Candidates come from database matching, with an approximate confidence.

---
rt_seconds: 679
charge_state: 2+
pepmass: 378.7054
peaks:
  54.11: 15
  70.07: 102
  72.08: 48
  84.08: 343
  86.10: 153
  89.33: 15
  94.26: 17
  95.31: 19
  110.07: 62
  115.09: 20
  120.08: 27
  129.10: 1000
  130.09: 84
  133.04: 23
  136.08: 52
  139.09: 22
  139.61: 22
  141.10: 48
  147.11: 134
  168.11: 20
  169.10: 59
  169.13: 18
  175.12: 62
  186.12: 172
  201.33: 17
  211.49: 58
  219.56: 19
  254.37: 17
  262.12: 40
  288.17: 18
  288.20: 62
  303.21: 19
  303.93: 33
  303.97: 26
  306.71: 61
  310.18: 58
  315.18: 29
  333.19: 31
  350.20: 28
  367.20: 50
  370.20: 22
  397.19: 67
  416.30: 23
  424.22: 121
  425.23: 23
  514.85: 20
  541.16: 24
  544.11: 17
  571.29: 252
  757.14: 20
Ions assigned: 147.11 y1 +K | 310.18 y2 +Y | 367.20 y3 +G | 424.22 y4 +G | 571.29 y5 +F | 350.20 y6++ +K | 186.12 b2 +GK | 333.19 b3 +F | 129.10 y1-H2O | 130.09 y1-NH3 | 168.11 b2-H2O | 169.10 b2-NH3 | 315.18 b3-H2O | 262.12 internal FGG | 84.08 immonium K-NH3 | 120.08 immonium F | 136.08 immonium Y
What it could be:
* GKFGGYK	firm, 99%
Mods: none | Molecular formula: C36H53N9O9 | Cleavages seen: 6 of 6 | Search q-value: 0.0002 | From protein: Collagen alpha-1(XIV) chain (Col14a1, Q80X19) | Taxon: Mus musculus | Measured neutral mass: 755.396 Da | Stretches of unproven order: none

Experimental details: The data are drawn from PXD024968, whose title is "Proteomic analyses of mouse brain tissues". The origin of the sample is Mus musculus. Digestion protease: trypsin. MS instrument: Q Exactive HF | fragmentation: HCD.